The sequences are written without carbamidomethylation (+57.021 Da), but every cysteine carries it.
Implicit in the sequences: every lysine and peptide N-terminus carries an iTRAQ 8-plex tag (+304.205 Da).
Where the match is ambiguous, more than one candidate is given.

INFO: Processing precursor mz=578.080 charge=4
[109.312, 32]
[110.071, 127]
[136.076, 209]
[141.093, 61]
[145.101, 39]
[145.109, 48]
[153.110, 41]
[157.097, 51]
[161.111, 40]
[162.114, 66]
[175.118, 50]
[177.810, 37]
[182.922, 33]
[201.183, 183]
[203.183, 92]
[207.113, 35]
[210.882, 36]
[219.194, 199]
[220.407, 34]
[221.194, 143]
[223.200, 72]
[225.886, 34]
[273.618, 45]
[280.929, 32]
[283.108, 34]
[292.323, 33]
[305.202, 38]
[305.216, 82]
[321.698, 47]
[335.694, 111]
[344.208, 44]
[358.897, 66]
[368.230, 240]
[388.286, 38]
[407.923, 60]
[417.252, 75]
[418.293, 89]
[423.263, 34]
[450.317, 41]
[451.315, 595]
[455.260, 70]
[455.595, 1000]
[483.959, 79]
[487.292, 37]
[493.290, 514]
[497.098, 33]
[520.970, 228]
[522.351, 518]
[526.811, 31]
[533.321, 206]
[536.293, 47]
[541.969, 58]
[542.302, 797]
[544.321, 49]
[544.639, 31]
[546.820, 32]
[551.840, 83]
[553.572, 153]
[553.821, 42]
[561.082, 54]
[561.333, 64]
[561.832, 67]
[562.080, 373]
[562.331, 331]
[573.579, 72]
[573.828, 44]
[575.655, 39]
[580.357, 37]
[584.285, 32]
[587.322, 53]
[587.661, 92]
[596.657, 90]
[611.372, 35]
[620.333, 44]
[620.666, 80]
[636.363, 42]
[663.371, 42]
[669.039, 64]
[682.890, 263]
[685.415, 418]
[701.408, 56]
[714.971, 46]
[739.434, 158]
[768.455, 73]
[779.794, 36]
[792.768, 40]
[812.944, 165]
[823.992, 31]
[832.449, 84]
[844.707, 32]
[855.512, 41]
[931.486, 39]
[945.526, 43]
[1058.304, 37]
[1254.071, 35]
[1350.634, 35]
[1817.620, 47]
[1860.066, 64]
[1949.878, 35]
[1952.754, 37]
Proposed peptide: IDHKFDLM[Oxidation]YAK
Confidence: 0.99
Mods: oxidation on M8 | Calculated monoisotopic mass: 2308.3018 Da | Share of listed intensity explained: 63% | Bond coverage: 10 of 10 | Order not fixed by the main ion series: none
Assigned peaks: 451.32 -> y1, 522.35 -> y2, 685.42 -> y3, 832.45 -> y4, 945.53 -> y5, 418.29 -> b1, 533.32 -> b2, 335.69 -> b3 2+, 551.84 -> b4 2+, 368.23 -> b4 3+, 417.25 -> b5 3+, 682.89 -> b6 2+, 455.60 -> b6 3+, 739.43 -> b7 2+, 493.29 -> b7 3+, 812.94 -> b8 2+, 542.30 -> b8 3+, 596.66 -> b9 3+, 620.33 -> b10 3+, 768.46 -> y4-CH4SO, 562.08 -> precursor-CH4SO 4+, 573.58 -> precursor-H2O 4+, 573.83 -> precursor-NH3 4+, 110.07 -> immonium H, 136.08 -> immonium Y, 305.22 -> whole tag, 562.33 -> precursor-CH4SO 4+ isotope, 620.67 -> b10 3+ isotope

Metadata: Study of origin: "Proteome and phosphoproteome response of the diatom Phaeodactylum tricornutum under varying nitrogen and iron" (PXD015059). Sample species: Phaeodactylum tricornutum. Experimental condition: material: cells; fraction: fraction 2. The instrument in this experiment was LTQ Orbitrap Velos.